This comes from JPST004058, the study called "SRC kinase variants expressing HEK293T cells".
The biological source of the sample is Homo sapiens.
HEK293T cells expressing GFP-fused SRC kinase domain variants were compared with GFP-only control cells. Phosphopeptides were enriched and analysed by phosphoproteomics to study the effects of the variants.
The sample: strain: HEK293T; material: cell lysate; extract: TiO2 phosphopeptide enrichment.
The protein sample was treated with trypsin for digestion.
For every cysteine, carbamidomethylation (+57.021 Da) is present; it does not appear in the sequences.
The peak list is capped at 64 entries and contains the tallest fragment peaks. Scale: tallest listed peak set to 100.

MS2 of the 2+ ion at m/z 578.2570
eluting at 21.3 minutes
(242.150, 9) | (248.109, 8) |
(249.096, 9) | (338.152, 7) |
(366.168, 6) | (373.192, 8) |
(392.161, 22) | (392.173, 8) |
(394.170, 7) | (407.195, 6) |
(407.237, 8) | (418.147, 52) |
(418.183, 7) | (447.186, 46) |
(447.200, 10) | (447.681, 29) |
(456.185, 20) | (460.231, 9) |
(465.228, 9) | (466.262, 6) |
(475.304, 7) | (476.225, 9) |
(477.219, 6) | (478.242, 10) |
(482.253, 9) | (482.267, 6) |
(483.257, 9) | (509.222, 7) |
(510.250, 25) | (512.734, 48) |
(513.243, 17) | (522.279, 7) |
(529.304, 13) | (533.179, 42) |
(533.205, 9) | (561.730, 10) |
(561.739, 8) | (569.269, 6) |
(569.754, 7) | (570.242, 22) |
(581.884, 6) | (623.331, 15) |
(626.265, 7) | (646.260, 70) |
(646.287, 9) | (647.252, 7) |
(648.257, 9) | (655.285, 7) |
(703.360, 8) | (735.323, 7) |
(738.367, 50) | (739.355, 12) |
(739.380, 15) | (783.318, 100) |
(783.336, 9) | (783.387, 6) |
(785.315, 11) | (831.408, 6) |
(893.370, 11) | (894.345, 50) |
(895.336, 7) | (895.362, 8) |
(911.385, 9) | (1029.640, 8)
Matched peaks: 418.147 -> y2+ +Y[Phospho]R; 533.179 -> y3+ +D; 646.260 -> y4+ +I; 783.318 -> y5+ +H; 392.161 -> y5++; 911.385 -> y6+ +Q; 456.185 -> y6++; 512.734 -> y7++ +L; 373.192 -> b3+ +MLQ; 510.250 -> b4+ +H; 623.331 -> b5+ +I; 738.367 -> b6+ +D; 893.370 -> y6-H2O+; 894.345 -> y6-NH3+; 447.186 -> y6-H2O++; 447.681 -> y6-NH3++; 482.253 -> a4+; 242.150 -> internal LQ
Proposed sequence: MLQHIDY[Phospho]R
How sure: 99%
Modifications: phosphorylation on Y7 | Molecular formula: C47H75N14O16PS | Explained intensity: 61% | Bonds covered: 6 of 7 | Residues the ladder does not order: Y7-R8